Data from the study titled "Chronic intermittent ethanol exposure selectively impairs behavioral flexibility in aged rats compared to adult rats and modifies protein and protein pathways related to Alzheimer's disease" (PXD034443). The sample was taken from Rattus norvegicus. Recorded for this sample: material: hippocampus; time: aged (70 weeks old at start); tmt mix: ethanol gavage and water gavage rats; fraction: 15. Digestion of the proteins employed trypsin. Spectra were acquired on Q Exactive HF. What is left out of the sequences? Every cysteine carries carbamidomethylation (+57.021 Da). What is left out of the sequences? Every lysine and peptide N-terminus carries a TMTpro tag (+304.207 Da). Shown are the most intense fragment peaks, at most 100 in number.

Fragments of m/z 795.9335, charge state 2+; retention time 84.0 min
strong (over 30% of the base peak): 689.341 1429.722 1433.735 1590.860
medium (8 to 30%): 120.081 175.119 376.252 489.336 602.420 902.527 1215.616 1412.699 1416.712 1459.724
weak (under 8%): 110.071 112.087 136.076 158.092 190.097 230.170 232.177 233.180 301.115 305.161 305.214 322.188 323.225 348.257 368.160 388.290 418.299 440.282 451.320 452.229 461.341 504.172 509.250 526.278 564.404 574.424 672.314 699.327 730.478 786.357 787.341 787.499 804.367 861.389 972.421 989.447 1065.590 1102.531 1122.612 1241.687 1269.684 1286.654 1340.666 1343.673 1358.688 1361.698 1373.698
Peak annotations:
1590.860,precursor
689.341,y5
902.527,b6
120.081,imm F
376.252,b1
1215.616,y10
489.336,b2
175.119,y1
602.420,b3
1102.531,y9
989.447,y8
136.076,imm Y
1122.612,b8
348.257,a1
305.161,y2-NH3
305.214,whole tag
730.478,b4
861.389,y7
526.278,y4
672.314,y5-NH3
158.092,y1-NH3
972.421,y8-NH3
1269.684,b9
787.341,y6-NH3
452.229,y3-NH3
509.250,y4-NH3
322.188,y2
1065.590,b7
804.367,y6
787.499,b5
461.341,a2
368.160,internal YGF
574.424,a3
112.087,imm R-NH3
301.115,internal QGD
1241.687,a9
786.357,y6-H2O
Interpretation: ALLQGDYGFFR
Conf.: almost certain, 99%
PTMs: only the fixed ones; Precursor mass error: -0.1 ppm; Bonds covered: 10 of 10